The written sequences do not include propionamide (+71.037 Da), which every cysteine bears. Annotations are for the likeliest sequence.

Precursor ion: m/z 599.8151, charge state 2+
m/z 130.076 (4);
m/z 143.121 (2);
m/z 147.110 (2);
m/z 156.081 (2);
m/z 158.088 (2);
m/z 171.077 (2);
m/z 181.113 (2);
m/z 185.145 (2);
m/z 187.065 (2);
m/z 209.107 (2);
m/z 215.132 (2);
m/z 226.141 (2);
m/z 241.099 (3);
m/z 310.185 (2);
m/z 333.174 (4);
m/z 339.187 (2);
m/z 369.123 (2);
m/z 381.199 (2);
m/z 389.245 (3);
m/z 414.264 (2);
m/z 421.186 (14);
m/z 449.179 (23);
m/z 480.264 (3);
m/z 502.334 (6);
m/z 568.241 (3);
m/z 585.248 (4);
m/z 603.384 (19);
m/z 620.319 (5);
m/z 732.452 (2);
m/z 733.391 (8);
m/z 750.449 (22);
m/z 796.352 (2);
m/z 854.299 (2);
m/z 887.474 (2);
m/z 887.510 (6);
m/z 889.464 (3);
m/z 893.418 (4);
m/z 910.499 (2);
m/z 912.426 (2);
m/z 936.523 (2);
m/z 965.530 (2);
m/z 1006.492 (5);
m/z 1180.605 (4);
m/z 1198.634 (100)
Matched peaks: 389.245 (y3) | 502.334 (y4) | 603.384 (y5) | 750.449 (y6) | 887.510 (y7) | 449.179 (b4) | 732.452 (y6-H2O) | 893.418 (b8-H2O) | 1006.492 (b9-H2O) | 421.186 (a4)
Best match: (-17.03)-QEAHFTLTIR, probability 99%
Modified residues: cyclisation to pyroglutamate on the N-terminus; Molecular formula: C54H83N15O16; Calculated mass: 1197.6142 Da; Explained intensity: 36%; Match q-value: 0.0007; From protein: Titin (A0A8P4FY84); Location: 25427-25436

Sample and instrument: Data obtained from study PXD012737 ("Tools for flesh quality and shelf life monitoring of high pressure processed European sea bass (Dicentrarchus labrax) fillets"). Sample organism: Dicentrarchus labrax. Recorded for this sample: run type: pooled QC. Protease for the digest: trypsin. Instrument: TripleTOF 5600.